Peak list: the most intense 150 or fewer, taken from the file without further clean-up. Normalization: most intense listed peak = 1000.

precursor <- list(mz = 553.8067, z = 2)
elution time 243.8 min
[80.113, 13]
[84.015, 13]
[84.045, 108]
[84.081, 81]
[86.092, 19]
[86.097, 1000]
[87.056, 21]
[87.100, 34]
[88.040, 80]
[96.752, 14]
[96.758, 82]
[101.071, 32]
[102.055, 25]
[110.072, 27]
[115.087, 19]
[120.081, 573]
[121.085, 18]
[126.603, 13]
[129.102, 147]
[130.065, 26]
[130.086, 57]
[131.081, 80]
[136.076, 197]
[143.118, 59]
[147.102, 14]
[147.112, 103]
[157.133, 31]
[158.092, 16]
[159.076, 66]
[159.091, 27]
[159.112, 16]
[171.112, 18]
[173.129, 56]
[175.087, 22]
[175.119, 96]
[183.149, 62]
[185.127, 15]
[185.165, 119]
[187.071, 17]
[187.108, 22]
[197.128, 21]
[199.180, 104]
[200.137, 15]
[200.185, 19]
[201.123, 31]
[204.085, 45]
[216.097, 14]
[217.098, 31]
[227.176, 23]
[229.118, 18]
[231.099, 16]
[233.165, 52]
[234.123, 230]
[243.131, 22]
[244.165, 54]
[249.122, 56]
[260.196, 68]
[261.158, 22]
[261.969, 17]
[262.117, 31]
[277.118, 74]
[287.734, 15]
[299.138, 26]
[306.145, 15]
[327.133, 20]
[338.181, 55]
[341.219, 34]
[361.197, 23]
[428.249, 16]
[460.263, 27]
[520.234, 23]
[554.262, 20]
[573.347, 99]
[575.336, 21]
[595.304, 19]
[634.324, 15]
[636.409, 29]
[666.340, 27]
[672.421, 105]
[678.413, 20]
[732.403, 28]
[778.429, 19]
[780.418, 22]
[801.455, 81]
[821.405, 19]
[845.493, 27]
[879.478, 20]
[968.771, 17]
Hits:
1. SAFEVIVWR: fairly high
Precursor error: +6.2 ppm
Explained intensity: 49%
Protein: Ig-like domain-containing protein (TRIADDRAFT_55979, B3RTM6)
Observed mass: 1105.599 Da
Peaks accounted for: 84.05 = imm(E-H2O) | 86.10 = imm(L/I) | 87.10 = imm(L/I)+i | 102.06 = imm(E) | 120.08 = imm(F) | 121.09 = imm(F)+i | 131.08 = a2 | 158.09 = y1-NH3 | 159.08 = b2 | 159.09 = imm(W) | 175.12 = y1 | 201.12 = internal EV-CO | 229.12 = internal EV | 249.12 = internal FE-CO | 277.12 = internal FE | 306.15 = b3 | 361.20 = y2 | 460.26 = y3 | 573.35 = y4 | 672.42 = y5 | 801.46 = y6

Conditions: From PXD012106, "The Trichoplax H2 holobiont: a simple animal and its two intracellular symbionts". The sample analysed here came from Trichoplax sp. H2. Proteolysis: trypsin. Run on Q Exactive, fragmented with HCD.